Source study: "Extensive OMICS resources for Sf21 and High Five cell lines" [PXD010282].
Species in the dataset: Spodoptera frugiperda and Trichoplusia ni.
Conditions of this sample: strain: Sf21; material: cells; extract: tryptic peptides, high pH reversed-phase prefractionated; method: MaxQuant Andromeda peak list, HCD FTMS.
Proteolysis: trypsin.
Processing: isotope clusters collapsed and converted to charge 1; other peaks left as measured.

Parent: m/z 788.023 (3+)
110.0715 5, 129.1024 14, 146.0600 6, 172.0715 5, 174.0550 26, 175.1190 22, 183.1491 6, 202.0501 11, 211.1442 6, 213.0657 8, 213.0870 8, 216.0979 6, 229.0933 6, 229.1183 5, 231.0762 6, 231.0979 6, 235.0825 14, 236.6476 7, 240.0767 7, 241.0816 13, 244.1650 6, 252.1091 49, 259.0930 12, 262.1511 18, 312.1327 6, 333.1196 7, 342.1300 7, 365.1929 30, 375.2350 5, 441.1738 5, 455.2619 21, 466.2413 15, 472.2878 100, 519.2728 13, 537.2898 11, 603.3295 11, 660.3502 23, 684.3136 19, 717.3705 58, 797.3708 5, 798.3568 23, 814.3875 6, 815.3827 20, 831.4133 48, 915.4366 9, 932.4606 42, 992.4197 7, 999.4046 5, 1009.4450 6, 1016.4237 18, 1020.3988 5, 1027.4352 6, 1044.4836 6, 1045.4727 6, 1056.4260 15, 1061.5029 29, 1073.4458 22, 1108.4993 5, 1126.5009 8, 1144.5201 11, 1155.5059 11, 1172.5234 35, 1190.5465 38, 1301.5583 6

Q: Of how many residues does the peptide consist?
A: A total of 21 residues.

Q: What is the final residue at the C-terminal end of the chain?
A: Arginine, symbol R.

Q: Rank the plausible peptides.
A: NHLTAM[+15.9949]NW[+31.9898]GVEETNGGMPLSR
ID confidence: high

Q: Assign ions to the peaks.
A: 110.0715: Imm-H, 172.0715: internal-NG, 175.1190: y1, 183.1491: internal-PL-CO, 211.1442: internal-PL, 213.0870: internal-ET-H2O, 216.0979: internal-TN, 229.0933: internal-NGG, 229.1183: internal-VE, 231.0979: internal-ET, 235.0825: b2-NH3, 236.6476: y4²⁺, 241.0816: internal-EE-H2O, 252.1091: b2, 259.0930: internal-EE, 262.1511: y2, 333.1196: internal-NW[+31.9898], 365.1929: b3, 375.2350: y3, 455.2619: y4-NH3, 466.2413: b4, 472.2878: y4, 519.2728: b5-H2O, 603.3295: y5, 660.3502: y6, 684.3136: b6, 717.3705: y7, 798.3568: b7, 814.3875: y8-NH3, 831.4133: y8, 915.4366: y9-NH3, 932.4606: y9, 999.4046: b8-NH3, 1009.4450: b9-CH4SO, 1016.4237: b8, 1044.4836: y10-NH3, 1056.4260: b9-NH3, 1061.5029: y10, 1073.4458: b9, 1144.5201: a10, 1172.5234: b10, 1190.5465: y11, 1301.5583: b11

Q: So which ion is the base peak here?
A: That peak, m/z 472.2878, is y4: the last 4 residues (PLSR), charge 1+.

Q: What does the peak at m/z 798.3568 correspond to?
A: m/z 798.3568 corresponds to b7, i.e. the first 7 residues (NHLTAMN), charge 1+.

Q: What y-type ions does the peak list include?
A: y1, y2, y3, y4, y5, y6, y7, y8, y9, y10 and y11.